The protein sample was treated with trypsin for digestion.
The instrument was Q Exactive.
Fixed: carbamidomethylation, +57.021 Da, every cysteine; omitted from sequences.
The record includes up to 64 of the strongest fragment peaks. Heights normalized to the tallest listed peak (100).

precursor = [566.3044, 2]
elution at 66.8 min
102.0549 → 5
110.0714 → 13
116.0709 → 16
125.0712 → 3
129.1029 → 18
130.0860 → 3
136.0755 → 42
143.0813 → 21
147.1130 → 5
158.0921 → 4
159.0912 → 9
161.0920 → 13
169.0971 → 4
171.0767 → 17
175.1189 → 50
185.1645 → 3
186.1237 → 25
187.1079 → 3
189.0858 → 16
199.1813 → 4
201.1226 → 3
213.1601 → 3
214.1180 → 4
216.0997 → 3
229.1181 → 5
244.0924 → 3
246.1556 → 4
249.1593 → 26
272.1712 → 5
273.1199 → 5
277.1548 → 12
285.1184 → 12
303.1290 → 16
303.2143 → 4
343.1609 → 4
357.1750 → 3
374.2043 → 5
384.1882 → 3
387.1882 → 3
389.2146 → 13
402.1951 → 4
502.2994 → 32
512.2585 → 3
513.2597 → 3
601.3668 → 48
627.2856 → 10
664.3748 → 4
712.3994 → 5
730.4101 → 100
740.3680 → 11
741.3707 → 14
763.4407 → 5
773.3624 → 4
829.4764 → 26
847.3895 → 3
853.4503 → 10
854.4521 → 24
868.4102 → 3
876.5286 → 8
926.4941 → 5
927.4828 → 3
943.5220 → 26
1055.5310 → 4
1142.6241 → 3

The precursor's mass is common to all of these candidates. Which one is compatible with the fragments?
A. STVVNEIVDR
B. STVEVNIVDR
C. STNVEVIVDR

Answer: C
Match counts for b and y ions: 5 for A, 5 for B and 10 for C.

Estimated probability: 0.99
Peak annotations: 102.0549 is imm(E); 158.0921 is y1-NH3; 161.0920 is a2; 171.0767 is b2-H2O; 175.1189 is y1; 185.1645 is internal-VI-CO; 186.1237 is internal-NV-CO; 189.0858 is b2; 201.1226 is internal-VE-CO; 213.1601 is internal-VI; 214.1180 is internal-NV; 216.0997 is internal-TN; 229.1181 is internal-VE; 273.1199 is y2-NH3; 285.1184 is b3-H2O; 303.1290 is b3; 343.1609 is internal-NVE; 374.2043 is a4; 384.1882 is b4-H2O; 389.2146 is y3; 402.1951 is b4; 502.2994 is y4; 601.3668 is y5; 712.3994 is y6-H2O; 730.4101 is y6; 829.4764 is y7; 926.4941 is y8-NH3; 943.5220 is y8